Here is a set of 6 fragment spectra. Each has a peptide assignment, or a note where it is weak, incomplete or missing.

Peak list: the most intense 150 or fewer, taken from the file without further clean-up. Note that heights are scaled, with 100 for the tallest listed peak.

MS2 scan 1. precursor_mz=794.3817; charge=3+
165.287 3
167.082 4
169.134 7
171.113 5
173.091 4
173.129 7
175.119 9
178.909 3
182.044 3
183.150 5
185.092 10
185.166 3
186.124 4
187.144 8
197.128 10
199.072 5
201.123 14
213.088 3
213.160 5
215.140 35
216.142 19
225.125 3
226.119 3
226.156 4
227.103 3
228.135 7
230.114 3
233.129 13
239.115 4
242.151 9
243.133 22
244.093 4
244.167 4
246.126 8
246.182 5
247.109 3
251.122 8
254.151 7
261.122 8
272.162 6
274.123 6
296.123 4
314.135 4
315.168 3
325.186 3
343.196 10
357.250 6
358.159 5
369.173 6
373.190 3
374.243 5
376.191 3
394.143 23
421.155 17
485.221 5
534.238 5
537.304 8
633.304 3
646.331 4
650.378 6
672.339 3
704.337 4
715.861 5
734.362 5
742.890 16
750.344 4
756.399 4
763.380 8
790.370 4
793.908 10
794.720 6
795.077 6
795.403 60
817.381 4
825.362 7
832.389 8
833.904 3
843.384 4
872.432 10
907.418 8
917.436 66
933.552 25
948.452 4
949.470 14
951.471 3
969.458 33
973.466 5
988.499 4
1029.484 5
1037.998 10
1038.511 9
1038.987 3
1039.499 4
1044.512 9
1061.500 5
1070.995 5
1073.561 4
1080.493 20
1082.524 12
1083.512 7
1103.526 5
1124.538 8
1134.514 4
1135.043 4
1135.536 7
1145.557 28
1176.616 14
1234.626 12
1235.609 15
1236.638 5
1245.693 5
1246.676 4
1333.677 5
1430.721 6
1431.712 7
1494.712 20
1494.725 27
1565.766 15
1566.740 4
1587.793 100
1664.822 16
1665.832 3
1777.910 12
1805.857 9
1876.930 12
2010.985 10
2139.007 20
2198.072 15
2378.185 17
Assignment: IEDM[+15.9949]AMM[+15.9949]THLNEPSVLYNLK
P(correct): 0.35
Close rivals: IEDM[+15.9949]AM[+15.9949]MTHLNEPSVLYNLK (prob. 0.25); IEDMAM[+15.9949]M[+15.9949]THLNEPSVLYNLK (prob. 0.25)
Same sequence; the site is what is uncertain.
Measured neutral mass: 2380.123 Da
Peak identities (top candidate): 215.14 is a2, 225.13 is b2-H2O, 243.13 is b2, 358.16 is b3, 374.24 is y3, 537.30 is y4, 650.38 is y5, 933.55 is y8, 1061.50 is y18-NH3^2, 1134.51 is y19^2, 1176.62 is y10, 1805.86 is y15, 1876.93 is y16, 2139.01 is y18

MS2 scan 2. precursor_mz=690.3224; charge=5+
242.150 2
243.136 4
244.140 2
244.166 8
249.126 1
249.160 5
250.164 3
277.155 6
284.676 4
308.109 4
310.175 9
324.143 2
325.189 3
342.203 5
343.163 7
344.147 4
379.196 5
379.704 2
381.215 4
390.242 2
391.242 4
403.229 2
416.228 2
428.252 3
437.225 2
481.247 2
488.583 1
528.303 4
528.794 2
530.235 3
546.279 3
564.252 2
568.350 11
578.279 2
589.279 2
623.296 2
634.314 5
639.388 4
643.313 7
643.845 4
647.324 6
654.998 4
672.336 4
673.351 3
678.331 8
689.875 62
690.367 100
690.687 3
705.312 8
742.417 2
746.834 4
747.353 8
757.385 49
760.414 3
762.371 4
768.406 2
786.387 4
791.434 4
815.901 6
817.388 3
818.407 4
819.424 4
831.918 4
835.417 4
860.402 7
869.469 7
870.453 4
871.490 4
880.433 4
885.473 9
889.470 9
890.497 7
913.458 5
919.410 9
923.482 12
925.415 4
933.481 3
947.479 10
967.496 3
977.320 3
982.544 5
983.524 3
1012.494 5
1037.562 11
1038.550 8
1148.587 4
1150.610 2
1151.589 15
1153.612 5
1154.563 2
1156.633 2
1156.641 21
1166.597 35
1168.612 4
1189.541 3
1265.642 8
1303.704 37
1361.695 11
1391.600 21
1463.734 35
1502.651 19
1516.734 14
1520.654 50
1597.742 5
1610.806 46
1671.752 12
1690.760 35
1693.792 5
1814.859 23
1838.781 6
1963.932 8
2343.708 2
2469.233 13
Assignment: EGSTHNWQHVTDQIGM[+15.9949]FC[+57.0215]FTGLKPEQVER
P(correct): 0.90
Formula: C149H223N43O48S2
Precursor mass error: -0.5 ppm
Bonds covered: 10 of 28
Measured neutral mass: 3446.576 Da
Peak identities: 242.15 is QI internal, 249.13 is FT internal, 308.11 is FC[+57.0215] internal, 379.20 is y6^2, 403.23 is y3, 488.58 is y12^3, 643.31 is y16^3, 643.85 is y11-NH3^2, 757.39 is y6, 885.47 is y7, 919.41 is b16^2, 1156.63 is y10, 1303.70 is y11, 1463.73 is y12, 1502.65 is b13-H2O, 1520.65 is b13, 1610.81 is y13, 1690.76 is b15, 1814.86 is y15

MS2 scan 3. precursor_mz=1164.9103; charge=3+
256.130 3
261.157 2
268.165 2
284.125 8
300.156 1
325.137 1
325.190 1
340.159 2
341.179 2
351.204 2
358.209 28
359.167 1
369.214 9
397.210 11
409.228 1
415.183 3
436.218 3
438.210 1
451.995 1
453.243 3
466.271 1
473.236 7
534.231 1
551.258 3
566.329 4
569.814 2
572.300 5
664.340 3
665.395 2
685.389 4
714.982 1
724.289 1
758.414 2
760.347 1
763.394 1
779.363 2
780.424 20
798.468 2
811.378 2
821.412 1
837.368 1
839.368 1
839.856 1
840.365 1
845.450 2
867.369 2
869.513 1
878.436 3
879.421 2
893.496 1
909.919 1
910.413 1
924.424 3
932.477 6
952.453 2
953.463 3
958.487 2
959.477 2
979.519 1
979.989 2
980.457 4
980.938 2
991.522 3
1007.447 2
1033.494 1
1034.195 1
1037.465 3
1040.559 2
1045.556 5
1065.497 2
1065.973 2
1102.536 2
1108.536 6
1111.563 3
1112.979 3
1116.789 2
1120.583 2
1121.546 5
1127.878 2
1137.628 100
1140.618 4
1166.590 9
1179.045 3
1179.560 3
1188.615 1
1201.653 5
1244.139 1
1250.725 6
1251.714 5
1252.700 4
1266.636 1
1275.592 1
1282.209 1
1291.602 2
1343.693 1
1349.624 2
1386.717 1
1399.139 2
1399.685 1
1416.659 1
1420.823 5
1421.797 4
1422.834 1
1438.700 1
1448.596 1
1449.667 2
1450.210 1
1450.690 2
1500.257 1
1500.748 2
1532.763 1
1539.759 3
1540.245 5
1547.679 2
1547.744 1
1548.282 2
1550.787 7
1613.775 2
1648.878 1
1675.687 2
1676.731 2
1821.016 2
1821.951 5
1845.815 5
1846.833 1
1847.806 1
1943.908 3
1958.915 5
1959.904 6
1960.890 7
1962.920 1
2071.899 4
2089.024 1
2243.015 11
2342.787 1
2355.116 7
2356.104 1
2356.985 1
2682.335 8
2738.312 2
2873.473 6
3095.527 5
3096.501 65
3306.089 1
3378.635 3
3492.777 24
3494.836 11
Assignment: no confident match
Measured neutral mass: 3491.709 Da

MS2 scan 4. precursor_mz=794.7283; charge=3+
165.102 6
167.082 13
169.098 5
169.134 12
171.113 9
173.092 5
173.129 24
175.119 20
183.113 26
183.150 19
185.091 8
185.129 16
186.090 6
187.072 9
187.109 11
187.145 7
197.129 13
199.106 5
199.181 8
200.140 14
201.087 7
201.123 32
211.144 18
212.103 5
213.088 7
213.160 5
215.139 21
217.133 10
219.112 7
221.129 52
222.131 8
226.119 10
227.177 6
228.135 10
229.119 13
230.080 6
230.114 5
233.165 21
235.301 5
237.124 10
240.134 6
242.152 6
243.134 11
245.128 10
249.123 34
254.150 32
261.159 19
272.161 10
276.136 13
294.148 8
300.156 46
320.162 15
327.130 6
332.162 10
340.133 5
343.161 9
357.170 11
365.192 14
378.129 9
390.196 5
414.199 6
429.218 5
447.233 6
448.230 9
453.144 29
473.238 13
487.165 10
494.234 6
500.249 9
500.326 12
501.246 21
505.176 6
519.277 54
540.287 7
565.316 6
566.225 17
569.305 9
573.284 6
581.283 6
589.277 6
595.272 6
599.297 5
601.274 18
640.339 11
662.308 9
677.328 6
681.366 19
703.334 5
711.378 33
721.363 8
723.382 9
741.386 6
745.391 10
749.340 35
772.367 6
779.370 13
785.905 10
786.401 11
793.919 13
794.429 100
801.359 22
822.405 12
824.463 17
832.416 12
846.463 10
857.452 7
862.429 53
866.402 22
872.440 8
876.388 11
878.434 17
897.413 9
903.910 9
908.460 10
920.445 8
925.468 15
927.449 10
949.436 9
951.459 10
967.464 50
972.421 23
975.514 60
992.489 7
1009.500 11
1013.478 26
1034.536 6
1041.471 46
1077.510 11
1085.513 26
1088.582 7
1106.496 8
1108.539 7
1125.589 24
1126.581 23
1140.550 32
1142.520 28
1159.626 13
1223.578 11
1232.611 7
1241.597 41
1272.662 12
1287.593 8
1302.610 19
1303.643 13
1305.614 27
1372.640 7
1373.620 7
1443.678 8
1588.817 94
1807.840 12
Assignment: unidentified
Measured neutral mass: 2381.163 Da

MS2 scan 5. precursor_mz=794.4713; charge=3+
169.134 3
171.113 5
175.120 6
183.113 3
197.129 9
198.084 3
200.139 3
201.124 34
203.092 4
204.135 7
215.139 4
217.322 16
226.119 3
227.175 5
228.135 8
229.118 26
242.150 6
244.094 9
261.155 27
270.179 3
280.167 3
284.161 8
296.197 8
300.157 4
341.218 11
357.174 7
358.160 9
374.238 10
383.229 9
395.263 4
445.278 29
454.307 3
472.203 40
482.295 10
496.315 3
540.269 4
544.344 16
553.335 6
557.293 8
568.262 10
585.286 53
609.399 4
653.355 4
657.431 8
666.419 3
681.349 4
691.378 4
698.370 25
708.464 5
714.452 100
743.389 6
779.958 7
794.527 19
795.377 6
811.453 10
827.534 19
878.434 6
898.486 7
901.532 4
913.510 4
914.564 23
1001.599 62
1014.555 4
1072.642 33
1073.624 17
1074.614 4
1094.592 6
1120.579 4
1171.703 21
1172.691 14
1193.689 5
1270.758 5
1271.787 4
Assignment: K[+42.0106]AVNLLSIVSGRVTVLERQTR
P(correct): 0.25
Measured neutral mass: 2380.392 Da
Peak identities: 171.11 is b3^2, 175.12 is y1, 228.14 is b4^2, 242.15 is b2, 341.22 is b3, 482.30 is b9-NH3^2, 901.53 is y7

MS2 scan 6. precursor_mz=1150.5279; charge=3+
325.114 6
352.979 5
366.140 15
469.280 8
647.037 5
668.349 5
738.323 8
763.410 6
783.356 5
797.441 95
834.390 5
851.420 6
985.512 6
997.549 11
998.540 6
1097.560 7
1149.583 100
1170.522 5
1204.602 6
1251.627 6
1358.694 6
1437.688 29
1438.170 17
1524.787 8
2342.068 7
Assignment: unidentified
Measured neutral mass: 3448.562 Da

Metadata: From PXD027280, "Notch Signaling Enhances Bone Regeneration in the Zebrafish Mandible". Organism: Danio rerio. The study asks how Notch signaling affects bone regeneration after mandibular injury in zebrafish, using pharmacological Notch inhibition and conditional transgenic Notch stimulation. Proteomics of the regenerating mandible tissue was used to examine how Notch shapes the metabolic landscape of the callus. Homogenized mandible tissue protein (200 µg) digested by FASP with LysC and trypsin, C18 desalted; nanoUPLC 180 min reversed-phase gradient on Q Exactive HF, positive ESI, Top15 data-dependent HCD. Enzyme: trypsin. The mass spectrometer used for acquisition was Q Exactive HF. Fragment m/z values are singly charged equivalents where a charge could be assigned, and as recorded otherwise.